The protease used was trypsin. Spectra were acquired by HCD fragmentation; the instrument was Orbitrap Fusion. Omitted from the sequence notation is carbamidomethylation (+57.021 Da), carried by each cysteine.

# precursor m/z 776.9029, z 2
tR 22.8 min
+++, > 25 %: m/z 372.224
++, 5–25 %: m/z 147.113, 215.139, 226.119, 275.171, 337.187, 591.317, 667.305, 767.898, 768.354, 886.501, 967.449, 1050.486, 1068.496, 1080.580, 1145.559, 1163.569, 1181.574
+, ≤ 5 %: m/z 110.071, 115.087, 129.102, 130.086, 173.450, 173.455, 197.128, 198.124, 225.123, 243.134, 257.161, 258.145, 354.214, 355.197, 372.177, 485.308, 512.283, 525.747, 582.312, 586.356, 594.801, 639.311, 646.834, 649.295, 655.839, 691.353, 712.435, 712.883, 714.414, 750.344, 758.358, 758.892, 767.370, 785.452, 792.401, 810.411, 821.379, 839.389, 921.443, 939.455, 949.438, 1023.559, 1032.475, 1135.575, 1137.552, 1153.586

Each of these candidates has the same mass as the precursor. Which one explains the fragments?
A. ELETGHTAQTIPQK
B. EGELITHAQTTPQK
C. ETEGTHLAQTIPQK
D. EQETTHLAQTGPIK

Option: A; peptide: ELETGHTAQTIPQK. How many b and y ions match? 21 for A, 4 for B, 12 for C and 3 for D.

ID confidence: 99%
Marked peaks: 110.07 immonium H, 129.10 y1-H2O, 130.09 y1-NH3, 147.11 y1, 198.12 int. PQ-CO, 215.14 a2, 225.12 b2-H2O, 226.12 int. PQ, 243.13 b2, 257.16 y2-H2O, 258.15 y2-NH3, 275.17 y2, 354.21 y3-H2O, 355.20 y3-NH3, 372.18 b3, 372.22 y3, 485.31 y4, 512.28 y9(2+), 525.75 b10-H2O(2+), 582.31 y11-H2O(2+), 586.36 y5, 591.32 y11(2+), 639.31 a6, 646.83 y12-H2O(2+), 649.30 b6-H2O, 655.84 y12(2+), 667.31 b6, 714.41 y6, 750.34 b7-H2O, 767.90 precursor-H2O(2+), 768.35 b7, 785.45 y7, 821.38 b8-H2O, 839.39 b8, 886.50 y8, 939.46 a9, 949.44 b9-H2O, 967.45 b9, 1023.56 y9, 1050.49 b10-H2O, 1068.50 b10, 1080.58 y10, 1153.59 a11, 1163.57 b11-H2O, 1181.57 b11